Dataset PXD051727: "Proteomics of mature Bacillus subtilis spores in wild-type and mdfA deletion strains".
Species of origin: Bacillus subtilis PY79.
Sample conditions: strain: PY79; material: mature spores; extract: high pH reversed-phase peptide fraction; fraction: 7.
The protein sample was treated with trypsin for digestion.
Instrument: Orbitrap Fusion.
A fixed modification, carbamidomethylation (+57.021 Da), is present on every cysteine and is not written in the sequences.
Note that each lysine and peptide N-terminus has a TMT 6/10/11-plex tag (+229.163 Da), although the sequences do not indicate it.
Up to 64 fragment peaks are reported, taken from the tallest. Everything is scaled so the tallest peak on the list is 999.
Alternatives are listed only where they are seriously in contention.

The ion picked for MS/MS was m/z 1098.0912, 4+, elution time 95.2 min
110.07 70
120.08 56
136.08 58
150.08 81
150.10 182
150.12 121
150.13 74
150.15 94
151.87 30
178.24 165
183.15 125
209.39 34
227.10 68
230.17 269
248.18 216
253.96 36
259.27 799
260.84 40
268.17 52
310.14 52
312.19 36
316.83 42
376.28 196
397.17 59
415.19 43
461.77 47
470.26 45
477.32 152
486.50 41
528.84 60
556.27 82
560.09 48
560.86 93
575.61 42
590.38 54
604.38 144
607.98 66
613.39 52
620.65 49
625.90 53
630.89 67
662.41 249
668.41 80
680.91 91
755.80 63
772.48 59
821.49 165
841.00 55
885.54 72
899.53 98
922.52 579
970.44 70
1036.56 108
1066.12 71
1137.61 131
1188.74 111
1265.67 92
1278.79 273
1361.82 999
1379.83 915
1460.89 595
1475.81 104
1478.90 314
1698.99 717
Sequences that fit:
#1 KIVFSSSATVYGVPETSPITEDFPLGATNPYGQTK [fairly high]
Chemical formula: C192[13C]12H317N42[15N]3O61; Calculated monoisotopic mass: 4388.3400 Da; Error: -1.0 ppm; Intensity explained: 67%; Backbone bonds with an ion: 16 of 34; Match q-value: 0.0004; From protein: UDP-glucose 4-epimerase (galE, P55180); Precursor neutral mass: 4388.336 Da
Interpreted peaks: 120.08 -> F immonium, 136.08 -> Y immonium, 227.10 -> internal PE, 230.17 -> cleaved tag, 268.17 -> internal PLG, 312.19 -> internal PIT, 376.28 -> y1, 415.19 -> internal PETS, 461.77 -> y6 2+, 477.32 -> y2, 556.27 -> internal PITED, 560.86 -> b6 2+, 604.38 -> b7 2+, 630.89 -> b8-H2O 2+, 662.41 -> y4, 821.49 -> b11 2+, 841.00 -> b12-H2O 2+, 899.53 -> b13 2+, 922.52 -> y6, 1036.56 -> y7, 1137.61 -> y8, 1265.67 -> y10, 1278.79 -> b8, 1361.82 -> b9-H2O, 1379.83 -> b9, 1460.89 -> b10-H2O, 1475.81 -> y12, 1478.90 -> b10, 1698.99 -> b12